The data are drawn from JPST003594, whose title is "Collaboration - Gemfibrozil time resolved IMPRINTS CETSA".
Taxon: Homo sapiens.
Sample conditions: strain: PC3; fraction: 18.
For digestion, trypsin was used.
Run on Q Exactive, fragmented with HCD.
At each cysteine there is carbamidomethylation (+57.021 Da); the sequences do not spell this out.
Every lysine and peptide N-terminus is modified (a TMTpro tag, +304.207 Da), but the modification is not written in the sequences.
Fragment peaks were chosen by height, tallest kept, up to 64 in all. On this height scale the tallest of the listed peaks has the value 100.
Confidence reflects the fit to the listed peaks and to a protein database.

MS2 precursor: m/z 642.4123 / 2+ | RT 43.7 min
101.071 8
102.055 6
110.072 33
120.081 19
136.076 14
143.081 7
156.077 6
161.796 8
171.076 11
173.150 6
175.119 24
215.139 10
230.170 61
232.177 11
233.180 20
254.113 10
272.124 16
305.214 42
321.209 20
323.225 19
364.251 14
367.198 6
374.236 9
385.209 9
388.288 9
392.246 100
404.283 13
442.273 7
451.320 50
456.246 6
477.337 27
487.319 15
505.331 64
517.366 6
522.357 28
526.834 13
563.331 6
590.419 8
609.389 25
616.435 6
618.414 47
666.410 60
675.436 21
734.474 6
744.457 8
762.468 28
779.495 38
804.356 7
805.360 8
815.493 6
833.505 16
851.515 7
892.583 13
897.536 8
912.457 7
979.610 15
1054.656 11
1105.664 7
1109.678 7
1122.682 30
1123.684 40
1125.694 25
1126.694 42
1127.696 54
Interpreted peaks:
y_1: 451.320
y_2: 522.357
y_3: 609.389
y_4: 666.410
y_5: 779.495
y_6: 892.583
b_1: 392.246
b_2: 505.331
b_3: 618.414
b_4: 675.436
b_5: 762.468
b_6: 833.505
b_2-H2O: 487.319
b_5-H2O: 744.457
b_6-H2O: 815.493
a_1: 364.251
a_2: 477.337
a_3: 590.419
a_5: 734.474
whole tag: 305.214
Putative peptide: SILGSAK
ID confidence: firm, 99%
Other candidates: none
Chemical formula: C45[13C]14H104N10[15N]4O16; Monoisotopic mass: 1282.8106 Da; Error: -0.4 ppm; Explained intensity: 48%; Bond coverage: 6 of 6; Taxon: Homo sapiens; Order not shown by the fragments: none